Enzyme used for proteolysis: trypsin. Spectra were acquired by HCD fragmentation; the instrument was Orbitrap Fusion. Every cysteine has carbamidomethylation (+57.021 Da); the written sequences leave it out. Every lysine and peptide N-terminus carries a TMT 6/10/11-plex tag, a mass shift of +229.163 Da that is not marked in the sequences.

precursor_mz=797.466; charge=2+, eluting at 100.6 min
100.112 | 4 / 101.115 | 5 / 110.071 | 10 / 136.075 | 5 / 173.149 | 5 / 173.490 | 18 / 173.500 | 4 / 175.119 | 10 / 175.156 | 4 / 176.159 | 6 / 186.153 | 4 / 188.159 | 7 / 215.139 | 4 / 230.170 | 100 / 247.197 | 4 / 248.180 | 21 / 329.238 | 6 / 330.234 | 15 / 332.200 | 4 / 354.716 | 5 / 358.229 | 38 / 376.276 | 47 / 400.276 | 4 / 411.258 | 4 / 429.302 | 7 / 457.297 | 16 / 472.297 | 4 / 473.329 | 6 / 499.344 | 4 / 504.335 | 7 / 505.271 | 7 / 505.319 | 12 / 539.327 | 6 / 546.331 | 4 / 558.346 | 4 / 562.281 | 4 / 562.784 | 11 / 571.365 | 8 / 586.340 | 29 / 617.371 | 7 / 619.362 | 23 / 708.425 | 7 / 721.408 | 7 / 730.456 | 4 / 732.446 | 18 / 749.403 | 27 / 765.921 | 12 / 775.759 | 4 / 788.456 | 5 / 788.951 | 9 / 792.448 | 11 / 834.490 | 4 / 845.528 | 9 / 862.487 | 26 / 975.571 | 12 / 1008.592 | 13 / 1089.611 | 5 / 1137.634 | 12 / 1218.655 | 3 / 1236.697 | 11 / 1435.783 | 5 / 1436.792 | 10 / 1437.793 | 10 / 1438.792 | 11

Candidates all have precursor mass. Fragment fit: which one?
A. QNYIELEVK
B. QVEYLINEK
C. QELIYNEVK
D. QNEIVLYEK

(B)
Count of matched b and y ions: 4 for A, 16 for B, 4 for C and 6 for D.

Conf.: almost certain, 99%
Assigned peaks: [(136.075, "imm. Y"), (230.170, "whole tag"), (330.234, "a_1"), (358.229, "b_1"), (376.276, "y_1"), (429.302, "a_2"), (457.297, "b_2"), (505.319, "y_2"), (558.346, "a_3"), (586.340, "b_3"), (619.362, "y_3"), (721.408, "a_4"), (732.446, "y_4"), (749.403, "b_4"), (788.456, "precursor-H2O²⁺"), (788.951, "precursor-NH3²⁺"), (834.490, "a_5"), (845.528, "y_5"), (862.487, "b_5"), (975.571, "b_6"), (1008.592, "y_6"), (1089.611, "b_7"), (1137.634, "y_7"), (1218.655, "b_8"), (1236.697, "y_8")]